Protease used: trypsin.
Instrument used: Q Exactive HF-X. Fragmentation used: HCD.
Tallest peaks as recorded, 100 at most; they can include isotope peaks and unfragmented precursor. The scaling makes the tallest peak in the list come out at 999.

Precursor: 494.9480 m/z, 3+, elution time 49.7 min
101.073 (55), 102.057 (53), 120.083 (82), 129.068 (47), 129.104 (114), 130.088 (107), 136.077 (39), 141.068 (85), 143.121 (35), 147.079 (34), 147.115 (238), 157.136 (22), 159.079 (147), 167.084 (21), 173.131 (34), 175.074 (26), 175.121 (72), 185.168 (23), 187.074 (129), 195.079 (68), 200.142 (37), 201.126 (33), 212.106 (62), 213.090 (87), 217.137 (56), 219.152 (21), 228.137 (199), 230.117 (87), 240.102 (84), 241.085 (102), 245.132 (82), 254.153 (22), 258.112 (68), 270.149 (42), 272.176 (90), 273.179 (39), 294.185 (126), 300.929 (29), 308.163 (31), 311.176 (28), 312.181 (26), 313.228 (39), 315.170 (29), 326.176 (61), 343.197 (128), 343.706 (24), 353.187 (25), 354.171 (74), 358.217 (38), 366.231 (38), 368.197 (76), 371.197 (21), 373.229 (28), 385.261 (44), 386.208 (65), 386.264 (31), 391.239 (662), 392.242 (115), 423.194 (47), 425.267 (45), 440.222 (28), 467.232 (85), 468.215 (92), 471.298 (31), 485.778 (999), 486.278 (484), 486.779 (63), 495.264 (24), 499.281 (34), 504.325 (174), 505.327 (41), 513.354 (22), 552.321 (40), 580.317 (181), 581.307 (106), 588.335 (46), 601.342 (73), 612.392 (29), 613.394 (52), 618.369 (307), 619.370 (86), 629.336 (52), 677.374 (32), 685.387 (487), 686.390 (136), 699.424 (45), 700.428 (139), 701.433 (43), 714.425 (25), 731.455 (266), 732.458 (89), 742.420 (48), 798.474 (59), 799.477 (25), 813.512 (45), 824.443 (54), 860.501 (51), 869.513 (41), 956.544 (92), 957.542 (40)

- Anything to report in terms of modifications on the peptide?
  No, none to report.

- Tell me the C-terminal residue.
  Arginine (R).

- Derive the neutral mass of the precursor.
  M = (m/z − 1.00728) × 3 = 1481.822 Da.

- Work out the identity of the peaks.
  y(1) at 175.121; y(3) at 425.267; y(4) at 588.335; y(5) at 685.387; y(5)++ at 343.197; y(6) at 798.474; y(7) at 869.513; y(8) at 956.544; b(2) at 187.074; a(2) at 159.079; immonium E at 102.057; immonium Y at 136.077; y(5) M+1 at 686.390; y(6) M+1 at 799.477; y(8) M+1 at 957.542

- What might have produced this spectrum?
  GEIGGISAIPYIHR
Confidence in the match: near certain